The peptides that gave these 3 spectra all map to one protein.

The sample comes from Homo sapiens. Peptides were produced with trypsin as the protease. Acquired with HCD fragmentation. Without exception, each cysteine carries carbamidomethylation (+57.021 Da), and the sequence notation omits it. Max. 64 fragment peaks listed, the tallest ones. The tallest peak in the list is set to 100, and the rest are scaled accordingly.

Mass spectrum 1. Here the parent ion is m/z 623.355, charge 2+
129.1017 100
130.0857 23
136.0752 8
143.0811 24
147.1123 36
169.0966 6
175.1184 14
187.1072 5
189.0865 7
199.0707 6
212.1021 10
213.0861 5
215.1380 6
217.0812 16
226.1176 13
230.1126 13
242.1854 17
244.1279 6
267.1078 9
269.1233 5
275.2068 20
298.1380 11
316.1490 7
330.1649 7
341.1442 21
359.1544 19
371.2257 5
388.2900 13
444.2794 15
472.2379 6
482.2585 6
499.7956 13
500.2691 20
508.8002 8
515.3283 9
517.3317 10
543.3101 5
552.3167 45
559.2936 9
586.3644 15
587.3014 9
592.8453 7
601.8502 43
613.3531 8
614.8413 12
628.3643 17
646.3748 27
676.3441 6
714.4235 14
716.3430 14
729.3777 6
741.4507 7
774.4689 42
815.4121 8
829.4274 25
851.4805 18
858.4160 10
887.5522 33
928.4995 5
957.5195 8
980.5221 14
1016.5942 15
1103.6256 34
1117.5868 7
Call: [Carbamyl]-VSELKEELKK [firm, 99%]
Matched peaks: y1 (147.1123); y2 (275.2068); y3 (388.2900); y4 (517.3317); y5 (646.3748); y6 (774.4689); y7 (887.5522); y7++ (444.2794); y8 (1016.5942); y8++ (508.8002); y9 (1103.6256); y9++ (552.3167); b1 (143.0811); b2 (230.1126); b3 (359.1544); b4 (472.2379); b6 (729.3777); b7 (858.4160); y1-H2O (129.1017); y1-NH3 (130.0857); y5-H2O (628.3643); y8-H2O++ (499.7956); y9-H2O++ (543.3101); b2-H2O (212.1021); b3-H2O (341.1442); precursor-NH3++ (614.8413); int(SE-CO) (189.0865); int(SE-H2O) (199.0707); int(SE) (217.0812); int(LK) (242.1854); int(SEL) (330.1649); int(ELK) (371.2257); int(ELKE) (500.2691)

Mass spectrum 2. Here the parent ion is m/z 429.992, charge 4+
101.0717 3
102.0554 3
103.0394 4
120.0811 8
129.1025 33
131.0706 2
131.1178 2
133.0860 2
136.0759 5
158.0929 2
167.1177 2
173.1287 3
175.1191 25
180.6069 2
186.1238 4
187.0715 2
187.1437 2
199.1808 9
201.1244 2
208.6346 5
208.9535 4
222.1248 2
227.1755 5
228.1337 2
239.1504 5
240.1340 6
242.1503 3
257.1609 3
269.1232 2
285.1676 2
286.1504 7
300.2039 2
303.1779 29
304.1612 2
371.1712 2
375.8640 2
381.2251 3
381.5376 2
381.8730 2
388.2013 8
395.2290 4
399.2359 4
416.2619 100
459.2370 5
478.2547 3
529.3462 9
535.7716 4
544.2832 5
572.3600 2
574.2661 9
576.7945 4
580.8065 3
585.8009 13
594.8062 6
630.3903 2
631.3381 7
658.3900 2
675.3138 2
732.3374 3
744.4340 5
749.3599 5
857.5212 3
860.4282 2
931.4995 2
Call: KQMADTGKLNTLLQR [firm, 99%]
Matched peaks: y1 (175.1191); y2 (303.1779); y3 (416.2619); y3++ (208.6346); y4 (529.3462); y5 (630.3903); y6 (744.4340); y7 (857.5212); b2 (257.1609); b3 (388.2013); b4 (459.2370); b5 (574.2661); b6 (675.3138); b7 (732.3374); b8 (860.4282); b10++ (544.2832); b11++ (594.8062); y1-NH3 (158.0929); y2-H2O (285.1676); y2-NH3 (286.1504); y3-NH3 (399.2359); b2-H2O (239.1504); b2-NH3 (240.1340); b2-H2O++ (120.0811); b3-NH3 (371.1712); b9-H2O++ (478.2547); b10-NH3++ (535.7716); b11-H2O++ (585.8009); int(GK) (186.1238); int(AD) (187.0715); int(LL-CO) (199.1808); int(LL) (227.1755); int(LN) (228.1337); int(LQ) (242.1503); Q immonium (101.0717)

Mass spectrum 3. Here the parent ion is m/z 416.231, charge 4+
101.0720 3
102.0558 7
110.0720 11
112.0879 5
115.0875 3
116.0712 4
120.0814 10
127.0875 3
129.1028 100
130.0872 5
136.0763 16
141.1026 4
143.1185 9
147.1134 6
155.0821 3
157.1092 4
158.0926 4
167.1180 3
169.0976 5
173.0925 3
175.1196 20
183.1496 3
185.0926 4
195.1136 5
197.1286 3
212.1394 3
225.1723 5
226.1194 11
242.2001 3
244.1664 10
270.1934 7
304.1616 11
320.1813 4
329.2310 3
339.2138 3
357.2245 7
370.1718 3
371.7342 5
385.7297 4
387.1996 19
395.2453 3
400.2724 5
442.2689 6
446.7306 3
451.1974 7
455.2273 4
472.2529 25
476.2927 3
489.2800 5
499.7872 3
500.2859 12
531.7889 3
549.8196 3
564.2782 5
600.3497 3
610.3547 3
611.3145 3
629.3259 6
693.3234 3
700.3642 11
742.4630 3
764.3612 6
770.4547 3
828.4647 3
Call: RLSDKGLKAELM[Oxidation]ER [firm, 99%]
Matched peaks: y1 (175.1196); y2 (304.1616); y3 (451.1974); y4 (564.2782); y5 (693.3234); y6 (764.3612); y7++ (446.7306); y9++ (531.7889); b2 (270.1934); b3 (357.2245); b4 (472.2529); b5 (600.3497); b7 (770.4547); b7++ (385.7297); b10++ (549.8196); y1-H2O (157.1092); y1-NH3 (158.0926); y3-CH4SO (387.1996); y4-CH4SO (500.2859); y5-CH4SO (629.3259); y6-CH4SO (700.3642); y9-CH4SO++ (499.7872); b2-NH3++ (127.0875); b3-H2O (339.2138); b4-NH3 (455.2273); b6-H2O++ (320.1813); b9-H2O++ (476.2927); a2 (242.2001); a3 (329.2310); a7 (742.4630); int(LKAE) (442.2689); E immonium (102.0558); R-NH3 immonium (112.0879)

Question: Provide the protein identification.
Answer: Heterogeneous nuclear ribonucleoprotein U (HNRNPU, Q00839).

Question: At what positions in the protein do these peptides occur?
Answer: VSELKEELKK (13-22), RLSDKGLKAELMER (24-37), KQMADTGKLNTLLQR (544-558).

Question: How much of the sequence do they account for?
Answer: Of the 825 residues in the protein, the peptides cover 39, or 5%.